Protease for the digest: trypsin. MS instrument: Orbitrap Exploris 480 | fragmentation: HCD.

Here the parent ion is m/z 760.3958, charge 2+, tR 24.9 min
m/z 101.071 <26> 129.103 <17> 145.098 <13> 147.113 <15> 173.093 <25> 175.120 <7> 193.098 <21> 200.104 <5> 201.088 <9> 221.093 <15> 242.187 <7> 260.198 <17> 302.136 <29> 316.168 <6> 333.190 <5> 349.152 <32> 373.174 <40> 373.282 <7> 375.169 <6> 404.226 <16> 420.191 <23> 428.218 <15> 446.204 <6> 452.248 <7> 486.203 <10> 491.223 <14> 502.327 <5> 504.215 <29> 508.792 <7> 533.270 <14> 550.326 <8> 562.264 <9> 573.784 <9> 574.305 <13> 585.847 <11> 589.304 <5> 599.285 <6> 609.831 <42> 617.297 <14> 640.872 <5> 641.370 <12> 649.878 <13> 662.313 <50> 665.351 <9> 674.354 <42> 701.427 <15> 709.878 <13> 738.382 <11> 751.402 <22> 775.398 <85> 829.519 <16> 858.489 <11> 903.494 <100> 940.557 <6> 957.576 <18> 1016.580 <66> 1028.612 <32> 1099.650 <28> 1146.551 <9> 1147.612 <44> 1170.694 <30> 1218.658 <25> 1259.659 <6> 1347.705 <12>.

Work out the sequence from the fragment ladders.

Precursor m/z 760.3958 at 2+ works out to 1518.777 Da neutral mass.

The y series is read from the C-terminus and starts from water plus a proton (19.018):
y1 175.120: +156.102 = R
y3 333.190: +158.070 = a gap, perhaps A + S, or G + T
y4 404.226: +71.036 = A
y5 533.270: +129.044 = E
y6 662.313: +129.043 = E
y7 775.398: +113.085 = L/I
y8 903.494: +128.096 = K
y9 1016.580: +113.086 = L/I
y10 1147.612: +131.032 = M
y11 1218.658: +71.046 = A
y12 1347.705: +129.047 = E
From the last y ion to the intact peptide (MH+): 172.08 = a gap, perhaps A + T

Beginning at a proton (1.007), read the b ions from the N-terminus:
b2 173.093: +172.086 = a gap, perhaps A + T
b3 302.136: +129.043 = E
b4 373.174: +71.038 = A
b5 504.215: +131.041 = M
b6 617.297: +113.082 = L/I

The steps fix <172.086>EAMLKLEEA<158.070>R, where a mass stands for residues that they leave open. Each L may be isoleucine.

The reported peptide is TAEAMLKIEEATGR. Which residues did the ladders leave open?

TA accounts for the 172.086 gap (calc. 172.085).
TG accounts for the 158.070 gap (calc. 158.069).
The peptide's calculated mass is 1518.771 Da.

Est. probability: 99%
Peak assignments: y(1) = 175.120, y(3) = 333.190, y(4) = 404.226, y(5) = 533.270, y(6) = 662.313, y(7) = 775.398, y(8) = 903.494, y(8)++ = 452.248, y(9) = 1016.580, y(9)++ = 508.792, y(10) = 1147.612, y(11) = 1218.658, y(11)++ = 609.831, y(12) = 1347.705, y(12)++ = 674.354, y(13)++ = 709.878, b(2) = 173.093, b(3) = 302.136, b(4) = 373.174, b(5) = 504.215, b(6) = 617.297, y(12)-H2O++ = 665.351, b(5)-H2O = 486.203, b(6)-H2O = 599.285, a(2) = 145.098, a(6) = 589.304, int. AE = 201.088, int. LK = 242.187, int. AML = 316.168
Apparently also in the isolation window: GYQAAAQKAQELLK, charge 2, m/z 759.92; its peaks: y(1) = 147.113, b(2) = 221.093, y(2) = 260.198, b(3) = 349.152, y(3) = 373.282, b(4) = 420.191, y(4) = 502.327, b(6) = 562.264, y(6) = 701.427, y(7) = 829.519, y(8) = 957.576, y(9) = 1028.612, y(10) = 1099.650, y(11) = 1170.694